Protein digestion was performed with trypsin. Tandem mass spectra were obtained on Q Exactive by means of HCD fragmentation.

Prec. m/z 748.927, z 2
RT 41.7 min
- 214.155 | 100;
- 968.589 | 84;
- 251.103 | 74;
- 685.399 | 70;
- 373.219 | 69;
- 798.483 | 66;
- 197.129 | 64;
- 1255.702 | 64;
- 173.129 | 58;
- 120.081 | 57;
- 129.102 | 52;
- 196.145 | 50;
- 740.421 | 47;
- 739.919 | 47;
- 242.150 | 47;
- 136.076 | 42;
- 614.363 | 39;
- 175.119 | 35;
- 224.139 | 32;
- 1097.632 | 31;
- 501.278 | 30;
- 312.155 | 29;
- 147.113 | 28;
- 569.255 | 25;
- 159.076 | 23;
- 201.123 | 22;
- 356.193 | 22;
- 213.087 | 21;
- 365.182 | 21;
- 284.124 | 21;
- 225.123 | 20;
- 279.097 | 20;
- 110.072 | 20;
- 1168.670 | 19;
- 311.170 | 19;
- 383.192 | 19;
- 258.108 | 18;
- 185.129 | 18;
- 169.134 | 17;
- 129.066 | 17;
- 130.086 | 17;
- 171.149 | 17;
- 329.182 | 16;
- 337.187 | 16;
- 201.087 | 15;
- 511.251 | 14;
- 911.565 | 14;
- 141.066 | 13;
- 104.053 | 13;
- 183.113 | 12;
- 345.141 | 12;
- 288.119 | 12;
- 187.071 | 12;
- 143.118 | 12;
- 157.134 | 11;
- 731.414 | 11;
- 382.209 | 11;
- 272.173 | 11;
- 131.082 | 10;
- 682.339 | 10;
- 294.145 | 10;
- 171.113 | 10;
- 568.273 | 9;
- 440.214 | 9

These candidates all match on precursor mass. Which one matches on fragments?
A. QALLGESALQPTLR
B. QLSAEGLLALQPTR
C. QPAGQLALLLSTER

It's B: QLSAEGLLALQPTR. b and y ions matched in the spectrum: 3 for A, 13 for B and 1 for C.

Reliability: 99%
Peaks accounted for:
y1 +R	175.12
y3 +PT	373.22
y4 +Q	501.28
y5 +L	614.36
y6 +A	685.40
y7 +L	798.48
y8 +L	911.57
y9 +G	968.59
y10 +E	1097.63
y11 +A	1168.67
y12 +S	1255.70
b2 +QL	242.15
b3 +S	329.18
y3-NH3	356.19
b2-H2O	224.14
b2-NH3	225.12
b3-H2O	311.17
b3-NH3	312.16
b4-H2O	382.21
b4-NH3	383.19
b5-H2O	511.25
b6-H2O	568.27
b6-NH3	569.26
b7-NH3	682.34
a2	214.16
precursor-H2O++	739.92
internal SA-CO	131.08
internal SA-H2O	141.07
internal GL-CO	143.12
internal LA-CO	157.13
internal SA	159.08
internal GL	171.11
internal LS-CO	173.13
internal LS-H2O	183.11
internal LA	185.13
internal EG	187.07
internal AE	201.09
internal LS	201.12
internal AEG	258.11
internal SAE	288.12
internal SAEG	345.14
precursor-H2O++ isotope	740.42